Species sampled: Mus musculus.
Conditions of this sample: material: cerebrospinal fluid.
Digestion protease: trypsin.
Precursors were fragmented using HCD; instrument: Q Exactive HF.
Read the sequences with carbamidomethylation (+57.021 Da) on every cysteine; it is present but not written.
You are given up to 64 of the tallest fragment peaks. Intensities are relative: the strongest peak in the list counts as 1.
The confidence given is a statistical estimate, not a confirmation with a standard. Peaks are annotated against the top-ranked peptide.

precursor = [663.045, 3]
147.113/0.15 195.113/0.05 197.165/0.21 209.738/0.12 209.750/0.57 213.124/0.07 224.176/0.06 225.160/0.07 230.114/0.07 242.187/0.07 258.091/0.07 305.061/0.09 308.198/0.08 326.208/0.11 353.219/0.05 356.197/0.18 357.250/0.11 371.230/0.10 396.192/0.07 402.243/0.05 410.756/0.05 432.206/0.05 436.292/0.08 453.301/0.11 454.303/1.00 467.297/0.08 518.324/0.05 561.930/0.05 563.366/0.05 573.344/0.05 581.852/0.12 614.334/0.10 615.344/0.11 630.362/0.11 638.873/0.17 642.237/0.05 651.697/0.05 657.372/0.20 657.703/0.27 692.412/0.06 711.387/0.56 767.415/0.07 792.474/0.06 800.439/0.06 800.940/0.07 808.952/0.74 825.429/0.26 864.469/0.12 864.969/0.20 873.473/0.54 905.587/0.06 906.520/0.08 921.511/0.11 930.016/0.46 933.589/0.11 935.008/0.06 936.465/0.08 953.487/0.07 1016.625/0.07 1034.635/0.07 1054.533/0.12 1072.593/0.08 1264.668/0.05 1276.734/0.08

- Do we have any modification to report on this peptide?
  None to report.

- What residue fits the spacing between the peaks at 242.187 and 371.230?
  The interval measures 129.043 and matches glutamate (E), residue mass 129.043.

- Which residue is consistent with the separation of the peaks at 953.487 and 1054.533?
  A residue mass of 101.048, that of threonine (T), matches the observed gap of 101.046.

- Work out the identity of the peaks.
  y1 +K	147.113
y3 +PL	357.250
y4 +P	454.303
y5 +C	614.334
y6 +P	711.387
y6^2	356.197
y7 +N	825.429
y8 +Q	953.487
y9 +T	1054.533
y11 +PI	1264.668
y14^2 +PRV	808.952
y15^2 +E	873.473
y16^2 +I	930.016
b2 +KI	242.187
b3 +E	371.230
b7^2	410.756
b8 +I	933.589
b8^2	467.297
b9 +T	1034.635
b10^2 +Q	581.852
b11 +N	1276.734
b11^2	638.873
b13^2 +PC	767.415
b15^2 +PP	864.469
y4-H2O	436.292
y8-NH3	936.465
y14-NH3^2	800.439
b2-H2O	224.176
b2-NH3	225.160
b3-H2O	353.219
b7-NH3^2	402.243
b9-H2O	1016.625
b10-NH3^2	573.344
b11-NH3^2	630.362
precursor-NH3^3	657.372
int PP	195.113
int TQ	230.114
int PC	258.091
int PPL	308.198
int PRVPI	563.366
precursor-NH3^3 iso1	657.703
y14-NH3^2 iso1	800.940
b15^2 iso1	864.969

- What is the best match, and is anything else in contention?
  KIEPRVPITQNPCPPLK (0.99)

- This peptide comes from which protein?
  Ig-like domain-containing protein (Q9D8L4), residues 234 to 250 (not unique: other genes encoding it, 3).

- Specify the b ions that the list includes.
  b2, b3, b7, b8, b9, b10, b11, b13 and b15.

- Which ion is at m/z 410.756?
  m/z 410.756 is identified as b7^2, representing the first 7 residues (KIEPRVP), charge 2+.

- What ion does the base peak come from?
  m/z 454.303 is due to y4, that is, the last 4 residues (PPLK), charge 1+.